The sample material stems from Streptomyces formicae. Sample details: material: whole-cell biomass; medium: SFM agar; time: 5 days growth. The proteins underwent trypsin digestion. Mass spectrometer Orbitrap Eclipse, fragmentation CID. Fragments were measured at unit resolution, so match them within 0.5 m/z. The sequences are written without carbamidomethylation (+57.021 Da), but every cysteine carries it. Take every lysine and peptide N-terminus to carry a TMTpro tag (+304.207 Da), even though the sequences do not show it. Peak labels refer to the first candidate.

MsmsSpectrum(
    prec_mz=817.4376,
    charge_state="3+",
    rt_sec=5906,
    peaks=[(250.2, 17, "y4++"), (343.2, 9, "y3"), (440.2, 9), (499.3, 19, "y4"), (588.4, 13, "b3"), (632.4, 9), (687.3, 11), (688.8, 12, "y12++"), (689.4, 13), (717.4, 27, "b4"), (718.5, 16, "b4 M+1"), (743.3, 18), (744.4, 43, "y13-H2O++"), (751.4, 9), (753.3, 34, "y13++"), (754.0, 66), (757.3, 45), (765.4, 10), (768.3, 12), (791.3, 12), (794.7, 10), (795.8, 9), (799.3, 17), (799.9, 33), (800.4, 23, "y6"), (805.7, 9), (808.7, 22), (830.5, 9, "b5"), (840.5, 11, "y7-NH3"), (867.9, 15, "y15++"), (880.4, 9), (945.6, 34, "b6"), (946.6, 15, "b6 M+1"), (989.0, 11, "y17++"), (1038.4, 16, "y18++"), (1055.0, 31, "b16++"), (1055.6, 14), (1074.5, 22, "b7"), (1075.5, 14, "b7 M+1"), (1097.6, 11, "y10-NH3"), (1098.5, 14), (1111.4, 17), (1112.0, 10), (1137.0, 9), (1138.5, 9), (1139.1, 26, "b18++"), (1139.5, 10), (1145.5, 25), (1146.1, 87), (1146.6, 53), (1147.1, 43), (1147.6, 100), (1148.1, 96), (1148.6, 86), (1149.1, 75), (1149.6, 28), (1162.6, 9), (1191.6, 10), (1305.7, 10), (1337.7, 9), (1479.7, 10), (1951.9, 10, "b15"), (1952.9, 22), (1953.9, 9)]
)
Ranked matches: {"AVLEIDEYVSGLGWDRPAR": "almost certain, 99%"}
Mods: only the fixed ones
Formula: C104[13C]7H173N27[15N]2O33
Precursor mass error: -0.7 ppm
Backbone bonds with an ion: 11 of 18
From protein: Uncharacterized protein (KY5_5325c, A0A291QFW0)
Stretches of unproven order: Y8-G13, W14-D15, P17-A18